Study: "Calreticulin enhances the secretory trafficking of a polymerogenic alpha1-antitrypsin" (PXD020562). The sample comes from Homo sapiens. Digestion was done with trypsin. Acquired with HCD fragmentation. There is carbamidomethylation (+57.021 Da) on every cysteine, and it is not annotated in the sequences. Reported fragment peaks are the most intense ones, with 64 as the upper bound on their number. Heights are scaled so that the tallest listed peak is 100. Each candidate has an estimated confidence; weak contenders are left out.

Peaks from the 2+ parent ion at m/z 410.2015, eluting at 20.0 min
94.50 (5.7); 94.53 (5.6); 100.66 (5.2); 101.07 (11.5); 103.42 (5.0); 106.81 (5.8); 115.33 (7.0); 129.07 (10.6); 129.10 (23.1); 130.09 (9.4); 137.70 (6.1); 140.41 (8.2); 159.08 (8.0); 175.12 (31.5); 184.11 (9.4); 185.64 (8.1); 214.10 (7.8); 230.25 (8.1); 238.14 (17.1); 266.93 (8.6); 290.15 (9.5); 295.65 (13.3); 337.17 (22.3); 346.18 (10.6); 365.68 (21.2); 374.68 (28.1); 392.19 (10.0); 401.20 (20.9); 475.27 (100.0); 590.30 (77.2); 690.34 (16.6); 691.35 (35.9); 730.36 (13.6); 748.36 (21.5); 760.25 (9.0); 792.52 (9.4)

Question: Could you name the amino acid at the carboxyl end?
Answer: Arginine, R.

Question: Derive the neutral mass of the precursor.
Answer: Result 818.388 Da; calc: (m/z − 1.00728) × 2.

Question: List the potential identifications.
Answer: AGTDGKDR [0.99]

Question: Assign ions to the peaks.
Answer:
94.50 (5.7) unassigned; 94.53 (5.6) unassigned; 100.66 (5.2) unassigned; 101.07 (11.5) a2; 103.42 (5.0) unassigned; 106.81 (5.8) unassigned; 115.33 (7.0) unassigned; 129.07 (10.6) b2; 129.10 (23.1) unassigned; 130.09 (9.4) unassigned; 137.70 (6.1) unassigned; 140.41 (8.2) unassigned; 159.08 (8.0) int. GT; 175.12 (31.5) y1; 184.11 (9.4) unassigned; 185.64 (8.1) unassigned; 214.10 (7.8) unassigned; 230.25 (8.1) unassigned; 238.14 (17.1) y4++; 266.93 (8.6) unassigned; 290.15 (9.5) y2; 295.65 (13.3) y5++; 337.17 (22.3) y6-H2O++; 346.18 (10.6) y6++; 365.68 (21.2) y7-H2O++; 374.68 (28.1) y7++; 392.19 (10.0) unassigned; 401.20 (20.9) parent-H2O++; 475.27 (100.0) y4; 590.30 (77.2) y5; 690.34 (16.6) unassigned; 691.35 (35.9) y6; 730.36 (13.6) y7-H2O; 748.36 (21.5) y7; 760.25 (9.0) unassigned; 792.52 (9.4) unassigned

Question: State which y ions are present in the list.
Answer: y1, y2, y4, y5, y6 and y7.

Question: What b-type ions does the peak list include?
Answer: b2.

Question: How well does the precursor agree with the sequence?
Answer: The mass error is +0.2 ppm, as the calculated m/z is 410.2014.

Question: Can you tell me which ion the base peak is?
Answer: The ion observed at m/z 475.27 is y4. It represents the last 4 residues (GKDR), charge 1+.